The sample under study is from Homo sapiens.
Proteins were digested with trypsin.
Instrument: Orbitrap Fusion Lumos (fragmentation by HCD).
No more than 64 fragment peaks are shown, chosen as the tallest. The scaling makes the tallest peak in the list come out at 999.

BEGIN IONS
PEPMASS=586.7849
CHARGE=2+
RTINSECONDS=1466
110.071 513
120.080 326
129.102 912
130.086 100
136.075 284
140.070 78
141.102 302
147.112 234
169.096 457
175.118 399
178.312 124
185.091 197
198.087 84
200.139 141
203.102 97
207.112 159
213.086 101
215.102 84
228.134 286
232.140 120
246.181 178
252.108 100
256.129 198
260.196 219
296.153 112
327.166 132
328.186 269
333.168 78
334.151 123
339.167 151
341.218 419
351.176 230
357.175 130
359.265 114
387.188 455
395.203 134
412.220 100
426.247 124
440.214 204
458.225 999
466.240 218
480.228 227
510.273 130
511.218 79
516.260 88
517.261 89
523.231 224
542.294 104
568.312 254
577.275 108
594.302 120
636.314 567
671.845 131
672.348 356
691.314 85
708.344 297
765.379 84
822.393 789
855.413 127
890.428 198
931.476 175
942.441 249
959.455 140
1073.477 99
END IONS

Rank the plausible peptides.
VNHWLTC(+57.02)SR - 99%

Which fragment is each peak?
y6 = 822.393 | y5 = 636.314 | immonium H = 110.071 | y1 = 175.118 | y7-NH3 = 942.441 | b3 = 351.176 | y7 2+ = 480.228 | y4 = 523.231 | y7 = 959.455 | b3-NH3 = 334.151 | y8 = 1073.477 | b3-H2O = 333.168

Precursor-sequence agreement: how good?
The expected m/z is 586.7851, making the error -0.4 ppm.

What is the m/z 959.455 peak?
That's y7 at m/z 959.455, in other words the last 7 residues (HWLTCSR), charge 1+.

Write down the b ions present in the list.
b3.

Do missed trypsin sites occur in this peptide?
Missed sites: 0.